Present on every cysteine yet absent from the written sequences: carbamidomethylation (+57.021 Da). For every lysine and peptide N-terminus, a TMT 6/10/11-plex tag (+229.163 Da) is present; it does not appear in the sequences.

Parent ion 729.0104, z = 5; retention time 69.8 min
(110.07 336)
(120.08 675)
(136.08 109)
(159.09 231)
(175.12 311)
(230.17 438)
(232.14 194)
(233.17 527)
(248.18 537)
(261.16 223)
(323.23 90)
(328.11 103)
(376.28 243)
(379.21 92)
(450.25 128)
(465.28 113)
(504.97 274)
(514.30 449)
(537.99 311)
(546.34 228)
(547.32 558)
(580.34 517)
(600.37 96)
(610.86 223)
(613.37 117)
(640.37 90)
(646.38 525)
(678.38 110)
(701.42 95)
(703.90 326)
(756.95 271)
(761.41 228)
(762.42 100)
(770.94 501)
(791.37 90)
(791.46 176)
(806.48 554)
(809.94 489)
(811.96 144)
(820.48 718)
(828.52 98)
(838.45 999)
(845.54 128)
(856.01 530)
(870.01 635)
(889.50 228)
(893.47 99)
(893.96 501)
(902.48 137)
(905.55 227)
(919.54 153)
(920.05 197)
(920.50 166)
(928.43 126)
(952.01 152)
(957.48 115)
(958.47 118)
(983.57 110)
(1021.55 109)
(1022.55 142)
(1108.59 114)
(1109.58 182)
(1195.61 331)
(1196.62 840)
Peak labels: y1 +K (376.28); y3^2 +LR (323.23); y5 +AE (845.54); y7^2 +FV (546.34); y8^2 +E (610.86); y9^2 +A (646.38); y10^2 +D (703.90); y11^2 +D (761.41); y12^2 +P (809.94); y13^2 +G (838.45); y14^2 +Q (902.48); y15^2 +V (952.01); b10^3 (465.28); b11^2 +F (770.94); b11^3 (514.30); b12^2 +V (820.48); b12^3 (547.32); b13^2 +V (870.01); b13^3 (580.34); b14^2 +V (919.54); b14^3 (613.37); b15^2 +Q (983.57); y5-NH3 (828.52); y14-H2O^2 (893.47); y14-NH3^2 (893.96); b9-NH3^2 (640.37); b12-NH3^2 (811.96); internal PDD (328.11); immonium F (120.08); whole tag (230.17); b14^2+i (920.05)
Peptide matches:
1. SIREQRPSLPFVVVQGPDDAEFVAELRK | secure, 99%
Calculated monoisotopic mass: 3640.0143 Da
Precursor mass error: +0.4 ppm
Backbone bonds with an ion: 15 of 27
Order not fixed by the main ion series: S1-P10, F22-V23, A24-E25, L26-R27

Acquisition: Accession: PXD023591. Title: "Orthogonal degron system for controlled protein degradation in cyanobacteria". The specimen is from Synechococcus elongatus PCC 7942 = FACHB-805. The sample: strain: PCC 7942; method: TMT labelling, nanoLC-MS/MS Q Exactive HF-X, HCD DDA; mixed conditions: uninduced, 2 h induced, 4 h induced degron system (3 replicates each). Protein digestion was performed with trypsin.